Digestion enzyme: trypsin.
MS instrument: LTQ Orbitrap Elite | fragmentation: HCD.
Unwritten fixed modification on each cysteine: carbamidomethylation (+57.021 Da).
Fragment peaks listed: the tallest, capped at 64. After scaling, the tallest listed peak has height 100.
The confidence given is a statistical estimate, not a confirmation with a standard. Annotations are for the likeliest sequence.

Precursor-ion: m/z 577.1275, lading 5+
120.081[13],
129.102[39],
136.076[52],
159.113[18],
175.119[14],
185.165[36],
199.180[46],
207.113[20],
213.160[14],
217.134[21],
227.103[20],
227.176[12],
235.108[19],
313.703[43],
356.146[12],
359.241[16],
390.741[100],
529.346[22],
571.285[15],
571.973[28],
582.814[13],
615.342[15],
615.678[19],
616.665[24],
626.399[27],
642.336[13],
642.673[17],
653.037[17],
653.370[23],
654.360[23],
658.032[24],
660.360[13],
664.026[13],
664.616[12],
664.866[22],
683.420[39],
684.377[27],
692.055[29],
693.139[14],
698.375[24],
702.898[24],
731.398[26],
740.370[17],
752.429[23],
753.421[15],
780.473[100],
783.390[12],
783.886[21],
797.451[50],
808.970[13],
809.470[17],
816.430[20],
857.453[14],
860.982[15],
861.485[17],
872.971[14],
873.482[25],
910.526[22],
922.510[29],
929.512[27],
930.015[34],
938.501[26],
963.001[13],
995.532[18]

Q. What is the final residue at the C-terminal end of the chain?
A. Arginine, symbol R.

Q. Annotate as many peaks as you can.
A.
120.081,imm(F)
175.119,y1
185.165,int. LV-28
199.180,a2
213.160,int. LV
227.103,int. PE
227.176,b2
313.703,y6^2
356.146,int. PEE
359.241,y3
390.741,y8^2
529.346,y5
626.399,y6
658.032,y18^3
683.420,y7
702.898,y13^2
752.429,y14^2
780.473,y8
797.451,b7
808.970,y15^2
809.470,y15^2 M+1
860.982,b15^2
861.485,b15^2 M+1
929.512,b16^2
930.015,b16^2 M+1

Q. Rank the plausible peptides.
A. ILGRELDLPEELVSRHPFPGPGLAIR - very strong, 99%